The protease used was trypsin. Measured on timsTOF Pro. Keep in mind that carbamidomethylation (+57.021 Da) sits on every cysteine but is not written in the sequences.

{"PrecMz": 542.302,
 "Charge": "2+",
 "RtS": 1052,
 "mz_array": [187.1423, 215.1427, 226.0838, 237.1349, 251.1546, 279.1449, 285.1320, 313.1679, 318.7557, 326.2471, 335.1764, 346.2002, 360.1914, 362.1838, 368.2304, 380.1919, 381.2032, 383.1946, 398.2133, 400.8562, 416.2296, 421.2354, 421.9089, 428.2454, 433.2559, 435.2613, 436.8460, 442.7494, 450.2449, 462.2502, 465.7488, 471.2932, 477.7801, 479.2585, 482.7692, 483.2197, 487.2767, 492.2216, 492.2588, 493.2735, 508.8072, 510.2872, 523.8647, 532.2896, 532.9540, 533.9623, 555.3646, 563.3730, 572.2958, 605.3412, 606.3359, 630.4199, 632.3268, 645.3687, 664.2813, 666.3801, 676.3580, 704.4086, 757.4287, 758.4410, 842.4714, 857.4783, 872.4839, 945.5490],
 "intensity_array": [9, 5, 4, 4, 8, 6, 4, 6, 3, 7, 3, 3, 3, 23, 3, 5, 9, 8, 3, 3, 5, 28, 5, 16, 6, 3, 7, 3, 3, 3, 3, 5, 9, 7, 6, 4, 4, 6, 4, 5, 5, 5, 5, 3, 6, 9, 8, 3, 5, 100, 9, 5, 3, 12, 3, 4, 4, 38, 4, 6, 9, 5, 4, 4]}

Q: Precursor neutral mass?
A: Evaluating 2 × (m/z − 1.00728) gives 1082.589 Da.

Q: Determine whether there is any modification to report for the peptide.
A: No modifications to list.

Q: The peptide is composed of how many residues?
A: The peptide is 9 residues long.

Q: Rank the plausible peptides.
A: ELHVLYGPR
Confidence: confident

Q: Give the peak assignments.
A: 215.1427 [a2] | 237.1349 [int HV] | 362.1838 [b3-H2O] | 380.1919 [b3] | 421.2354 [y7++] | 477.7801 [y8++] | 479.2585 [b4] | 492.2588 [y4] | 605.3412 [y5] | 704.4086 [y6]